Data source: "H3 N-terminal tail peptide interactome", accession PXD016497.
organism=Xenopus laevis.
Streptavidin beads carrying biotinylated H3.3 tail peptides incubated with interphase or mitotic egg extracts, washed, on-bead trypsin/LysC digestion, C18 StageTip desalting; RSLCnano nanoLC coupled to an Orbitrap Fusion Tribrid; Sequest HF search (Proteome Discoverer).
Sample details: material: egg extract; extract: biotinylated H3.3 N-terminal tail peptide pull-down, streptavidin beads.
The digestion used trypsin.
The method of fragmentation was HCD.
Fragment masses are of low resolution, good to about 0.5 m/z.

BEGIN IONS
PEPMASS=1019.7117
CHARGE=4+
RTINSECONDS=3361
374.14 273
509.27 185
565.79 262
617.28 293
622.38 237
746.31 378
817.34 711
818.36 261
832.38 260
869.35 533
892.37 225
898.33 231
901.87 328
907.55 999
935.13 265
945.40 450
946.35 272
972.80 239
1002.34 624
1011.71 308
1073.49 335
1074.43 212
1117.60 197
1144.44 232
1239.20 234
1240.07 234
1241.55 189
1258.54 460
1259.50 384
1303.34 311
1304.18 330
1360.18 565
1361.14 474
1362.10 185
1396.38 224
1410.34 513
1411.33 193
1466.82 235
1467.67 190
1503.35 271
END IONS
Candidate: SDTSGHFERLLVSMCQGNRDENQNVNAQQAEQDAQR [90%]
Mods: none
Precursor error: -2.0 ppm
Intensity explained: 56%
Bond coverage: 16 of 35
Source protein: Annexin (anxa7.L, Q6DCF9)
Organism: Xenopus laevis
Observed mass: 4074.818 Da
Stretches of unproven order: S1-R9, V12-C15, Q16-D20, E21-N22, Q32-D33, A34-R36
Assignments: y3 (374.14); b9 2+ (509.27); b10 2+ (565.79); y5 (617.28); b11 2+ (622.38); y6 (746.31); y7 (817.34); y7 13C (818.36); b15 2+ (832.38); b23 3+ (869.35); y8 (945.40); y8 13C (946.35); y9 (1073.49); y9 13C (1074.43); b20 2+ (1117.60); y10 (1144.44); b22 2+ (1239.20); y11-NH3 (1241.55); y11 (1258.54); y11 13C (1259.50); b23 2+ (1303.34); b24 2+ (1360.18); b26 2+ (1466.82)